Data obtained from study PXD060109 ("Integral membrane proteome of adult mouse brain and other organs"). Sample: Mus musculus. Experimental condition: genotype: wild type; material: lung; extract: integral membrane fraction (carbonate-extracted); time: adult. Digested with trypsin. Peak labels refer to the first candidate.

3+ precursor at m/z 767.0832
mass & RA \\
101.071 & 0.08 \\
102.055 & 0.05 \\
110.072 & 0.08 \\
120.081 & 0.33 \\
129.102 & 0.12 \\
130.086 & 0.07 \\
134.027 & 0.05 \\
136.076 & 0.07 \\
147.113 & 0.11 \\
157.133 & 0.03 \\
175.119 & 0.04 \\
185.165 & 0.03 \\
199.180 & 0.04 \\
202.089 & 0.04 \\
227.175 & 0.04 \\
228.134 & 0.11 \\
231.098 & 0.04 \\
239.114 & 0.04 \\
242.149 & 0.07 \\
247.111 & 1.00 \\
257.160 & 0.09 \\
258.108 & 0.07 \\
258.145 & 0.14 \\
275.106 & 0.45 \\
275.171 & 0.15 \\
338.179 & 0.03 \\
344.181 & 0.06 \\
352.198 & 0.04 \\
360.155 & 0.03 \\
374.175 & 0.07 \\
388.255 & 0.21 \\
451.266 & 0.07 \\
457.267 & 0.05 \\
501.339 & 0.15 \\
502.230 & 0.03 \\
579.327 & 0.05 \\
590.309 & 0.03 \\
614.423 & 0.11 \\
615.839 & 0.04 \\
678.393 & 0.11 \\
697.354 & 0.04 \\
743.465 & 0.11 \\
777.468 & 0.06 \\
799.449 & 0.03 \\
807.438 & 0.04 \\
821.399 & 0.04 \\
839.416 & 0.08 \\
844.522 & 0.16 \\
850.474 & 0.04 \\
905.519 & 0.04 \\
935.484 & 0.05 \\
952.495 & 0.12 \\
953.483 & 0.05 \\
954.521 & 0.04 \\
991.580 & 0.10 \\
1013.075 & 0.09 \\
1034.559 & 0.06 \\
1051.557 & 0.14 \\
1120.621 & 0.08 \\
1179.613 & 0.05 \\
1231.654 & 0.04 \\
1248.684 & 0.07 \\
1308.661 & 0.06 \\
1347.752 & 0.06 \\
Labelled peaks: none
Top hit: no confident match